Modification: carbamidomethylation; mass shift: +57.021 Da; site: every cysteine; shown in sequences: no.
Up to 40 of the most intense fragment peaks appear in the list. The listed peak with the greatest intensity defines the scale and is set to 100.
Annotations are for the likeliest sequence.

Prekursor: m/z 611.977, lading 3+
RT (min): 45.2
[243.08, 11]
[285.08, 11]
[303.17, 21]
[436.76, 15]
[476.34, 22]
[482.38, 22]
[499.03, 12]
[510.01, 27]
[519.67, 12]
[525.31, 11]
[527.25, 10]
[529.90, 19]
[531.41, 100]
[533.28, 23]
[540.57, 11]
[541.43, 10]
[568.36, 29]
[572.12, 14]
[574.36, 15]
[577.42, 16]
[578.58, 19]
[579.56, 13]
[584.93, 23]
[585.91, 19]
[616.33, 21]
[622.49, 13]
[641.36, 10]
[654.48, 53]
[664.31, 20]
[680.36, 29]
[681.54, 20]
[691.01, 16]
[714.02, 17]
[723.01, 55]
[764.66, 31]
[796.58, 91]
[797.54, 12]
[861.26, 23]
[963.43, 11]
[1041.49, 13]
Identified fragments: y2 = 303.17, y4 = 533.28, y5 = 680.36, y8²⁺ = 476.34, y11²⁺ = 654.48, y11³⁺ = 436.76, y12²⁺ = 723.01, y12³⁺ = 482.38, y13²⁺ = 796.58, y13³⁺ = 531.41, y14²⁺ = 861.26, b2 = 243.08, b4 = 527.25, b5 = 641.36, b9 = 1041.49, y12-H2O²⁺ = 714.02
Candidates, best first: {"LEFHNIETGIM[Oxidation]TEKR": "confident, 99%"}
PTMs: oxidation on M11 | Chemical formula: C79H128N22O26S | Bond coverage: 10 of 14 | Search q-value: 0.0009 | Neutral mass: 1832.909 Da | Order not shown by the fragments: I6-E7, T8-G9, T12-E13, K14-R15

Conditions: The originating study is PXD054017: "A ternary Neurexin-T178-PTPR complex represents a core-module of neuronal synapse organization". Organisms in this study: Mus musculus and Rattus norvegicus. Conditions of this sample: material: brain membrane fraction; treatment: affinity purification with anti-NXPH3; method: Orbitrap Elite, CID top10. Digest: trypsin. Fragmentation: CID. Fragment masses are of low resolution, good to about 0.5 m/z.